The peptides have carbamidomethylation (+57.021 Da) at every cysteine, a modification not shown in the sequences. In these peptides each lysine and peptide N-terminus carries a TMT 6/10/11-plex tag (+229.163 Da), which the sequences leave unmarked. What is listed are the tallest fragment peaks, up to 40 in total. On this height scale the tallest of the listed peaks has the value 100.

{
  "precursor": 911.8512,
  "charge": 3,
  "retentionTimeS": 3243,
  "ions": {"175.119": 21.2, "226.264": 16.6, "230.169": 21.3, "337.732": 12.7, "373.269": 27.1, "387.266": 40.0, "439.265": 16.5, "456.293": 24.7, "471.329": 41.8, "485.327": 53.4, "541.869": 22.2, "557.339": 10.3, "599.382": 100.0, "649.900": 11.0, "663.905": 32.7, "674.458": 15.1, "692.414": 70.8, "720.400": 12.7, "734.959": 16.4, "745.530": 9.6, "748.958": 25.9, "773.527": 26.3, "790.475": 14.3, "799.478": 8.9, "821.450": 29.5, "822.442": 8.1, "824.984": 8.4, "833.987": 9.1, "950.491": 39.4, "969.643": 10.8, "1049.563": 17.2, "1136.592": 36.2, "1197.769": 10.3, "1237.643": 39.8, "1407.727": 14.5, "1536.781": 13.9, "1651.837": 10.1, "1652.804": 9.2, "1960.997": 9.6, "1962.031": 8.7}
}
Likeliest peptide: SKVPVLDEGLTSVETYTPAIR
Estimated probability: 99%
Mods: only the fixed ones
Elemental formula: C117[13C]8H207N27[15N]2O38
Calculated mass: 2732.5366 Da
Precursor error: -1.8 ppm
Bond coverage: 16 of 20
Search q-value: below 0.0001
Protein match: Protein ELYS (AHCTF1, Q8WYP5)
Order not shown by the fragments: S1-K2, P4-V5, P18-I20
Ions assigned:
y1 175.12
whole tag 230.17
b2++ 337.73
b3++ 387.27
y4-NH3 439.27
y4 456.29
b5++ 485.33
b6++ 541.87
y5 557.34
b7++ 599.38
b8++ 663.91
b2 674.46
b9++ 692.41
y6 720.40
a3 745.53
b10++ 748.96
b3 773.53
b11-H2O++ 790.48
b11++ 799.48
y7 821.45
b12-H2O++ 833.99
y8 950.49
b5 969.64
y9 1049.56
y10 1136.59
b7 1197.77
y11 1237.64
y14 1536.78
y18 1961.00

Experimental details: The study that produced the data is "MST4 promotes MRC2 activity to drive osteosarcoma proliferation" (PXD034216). Source species: Homo sapiens. The proteins were cleaved with trypsin. Peptides were fragmented with HCD and the spectra were recorded on Orbitrap Fusion.